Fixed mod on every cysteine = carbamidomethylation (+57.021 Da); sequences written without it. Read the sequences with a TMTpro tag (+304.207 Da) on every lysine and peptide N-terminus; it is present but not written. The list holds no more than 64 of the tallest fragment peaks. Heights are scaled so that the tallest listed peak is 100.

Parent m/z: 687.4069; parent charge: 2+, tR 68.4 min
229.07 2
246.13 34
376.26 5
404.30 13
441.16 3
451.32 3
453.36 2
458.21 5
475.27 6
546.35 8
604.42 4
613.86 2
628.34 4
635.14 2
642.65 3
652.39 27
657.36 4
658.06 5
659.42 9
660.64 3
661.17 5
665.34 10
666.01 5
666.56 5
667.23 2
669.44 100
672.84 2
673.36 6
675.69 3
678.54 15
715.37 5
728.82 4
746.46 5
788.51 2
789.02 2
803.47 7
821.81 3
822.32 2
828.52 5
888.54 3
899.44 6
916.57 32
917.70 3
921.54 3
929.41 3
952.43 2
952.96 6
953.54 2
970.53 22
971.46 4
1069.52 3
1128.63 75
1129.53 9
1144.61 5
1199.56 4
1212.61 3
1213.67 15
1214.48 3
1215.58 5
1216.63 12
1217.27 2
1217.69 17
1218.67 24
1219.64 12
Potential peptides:
1. VAALSGIPDAR (firm)
Modified residues: only the fixed ones | Molecular formula: C54[13C]7H105N15[15N]2O18 | Calculated monoisotopic mass: 1372.7999 Da | Explained intensity: 47% | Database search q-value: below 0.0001 | Protein: alanine--glyoxylate transaminase (KY5_6702, A0A291QIU6) | Taxon: Streptomyces formicae | Stretches of unproven order: P8-D9
Peaks accounted for:
* 229.07 = y_2-NH3
* 246.13 = y_2
* 376.26 = a_1
* 404.30 = b_1
* 441.16 = y_4-NH3
* 458.21 = y_4
* 475.27 = b_2
* 546.35 = b_3
* 628.34 = y_6
* 659.42 = b_4
* 678.54 = p-H2O++
* 715.37 = y_7
* 746.46 = b_5
* 803.47 = b_6
* 828.52 = y_8
* 888.54 = a_7
* 899.44 = y_9
* 916.57 = b_7
* 917.70 = b_7 isotope
* 952.43 = y_10-H2O
* 970.53 = y_10
* 971.46 = y_10 isotope
* 1128.63 = b_9
* 1129.53 = b_9 isotope
* 1199.56 = b_10

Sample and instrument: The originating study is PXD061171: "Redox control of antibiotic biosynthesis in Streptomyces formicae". Taxon: Streptomyces formicae. Proteolysis: trypsin. Instrument: Orbitrap Eclipse; fragmentation: CID. Low-resolution MS/MS; allow 0.5 m/z on fragment masses.